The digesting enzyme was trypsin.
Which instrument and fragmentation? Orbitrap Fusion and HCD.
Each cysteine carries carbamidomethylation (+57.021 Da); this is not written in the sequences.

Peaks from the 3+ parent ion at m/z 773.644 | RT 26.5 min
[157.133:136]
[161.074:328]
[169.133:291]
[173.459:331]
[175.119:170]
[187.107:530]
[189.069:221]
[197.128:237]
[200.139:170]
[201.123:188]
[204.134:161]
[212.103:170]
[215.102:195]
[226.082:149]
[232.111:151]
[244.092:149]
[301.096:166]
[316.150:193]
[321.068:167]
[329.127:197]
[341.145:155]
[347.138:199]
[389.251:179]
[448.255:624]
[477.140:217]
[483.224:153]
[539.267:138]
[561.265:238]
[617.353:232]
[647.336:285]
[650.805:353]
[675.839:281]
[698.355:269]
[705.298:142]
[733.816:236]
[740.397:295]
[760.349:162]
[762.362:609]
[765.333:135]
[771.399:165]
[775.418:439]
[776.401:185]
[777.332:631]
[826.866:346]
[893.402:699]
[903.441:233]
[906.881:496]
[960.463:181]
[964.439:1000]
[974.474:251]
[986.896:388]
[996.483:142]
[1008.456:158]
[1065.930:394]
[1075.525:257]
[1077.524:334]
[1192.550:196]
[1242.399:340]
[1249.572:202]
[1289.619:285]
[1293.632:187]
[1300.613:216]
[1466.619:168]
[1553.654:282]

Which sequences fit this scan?
GMGTCCVSGCGDIAMDEENKK
Posterior probability: 99%

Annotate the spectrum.
y3 +NKK (389.25), y5 +EE (647.34), y6 +D (762.36), y7 +M (893.40), y8 +A (964.44), y9 +I (1077.52), y9^2+ (539.27), y10 +D (1192.55), y11 +G (1249.57), y12^2+ +C (705.30), y13 +G (1466.62), y13^2+ (733.82), y14 +S (1553.65), y14^2+ (777.33), y15^2+ +V (826.87), y16^2+ +C (906.88), y17^2+ +C (986.90), y19^2+ +GT (1065.93), b2 +GM (189.07), b4 +GT (347.14), b12 (1242.40), b4-H2O (329.13), a2 (161.07), internal VS (187.11), internal EN-H2O (226.08), internal EN (244.09), internal CC (321.07)

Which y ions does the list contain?
y3, y5, y6, y7, y8, y9, y10, y11, y12, y13, y14, y15, y16, y17 and y19.

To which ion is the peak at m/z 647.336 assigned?
The peak at m/z 647.336 is the ion y5, which here means the last 5 residues (EENKK), charge 1+.

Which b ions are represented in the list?
b2, b4 and b12.

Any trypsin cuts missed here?
1 in total, after K20.